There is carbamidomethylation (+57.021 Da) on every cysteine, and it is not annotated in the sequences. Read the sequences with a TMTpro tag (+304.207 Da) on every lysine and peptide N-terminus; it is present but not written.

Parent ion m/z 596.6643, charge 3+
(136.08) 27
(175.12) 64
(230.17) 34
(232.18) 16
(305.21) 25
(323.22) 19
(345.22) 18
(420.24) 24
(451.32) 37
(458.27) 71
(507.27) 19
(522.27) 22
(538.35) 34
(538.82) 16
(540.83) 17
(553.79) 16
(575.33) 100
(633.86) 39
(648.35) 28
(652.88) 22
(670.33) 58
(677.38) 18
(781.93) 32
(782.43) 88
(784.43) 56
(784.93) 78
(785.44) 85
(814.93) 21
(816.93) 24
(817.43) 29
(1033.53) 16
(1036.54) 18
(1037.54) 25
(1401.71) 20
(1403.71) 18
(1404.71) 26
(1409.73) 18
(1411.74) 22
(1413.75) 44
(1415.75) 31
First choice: DLDKADSM(+15.99)IR
Confidence: 99%
Other possibilities: none in contention
Modified residues: oxidation on M8
Formula: C63[13C]14H132N16[15N]4O25S
Matched intensity: 30%
Cleavages seen: 6 of 9
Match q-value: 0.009
Species: Homo sapiens
Fragment assignments:
- y1, 175.12
- y4, 522.27
- b1, 420.24
- b3, 648.35
- b4^2, 540.83
- b6^2, 633.86
- b7^2, 677.38
- y4-CH4SO, 458.27
- precursor-CH4SO^3, 575.33
- whole tag, 305.21

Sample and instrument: Sample from Homo sapiens. Protease: trypsin. Mass spectrometer: Orbitrap Exploris 480. Fragmentation method: HCD.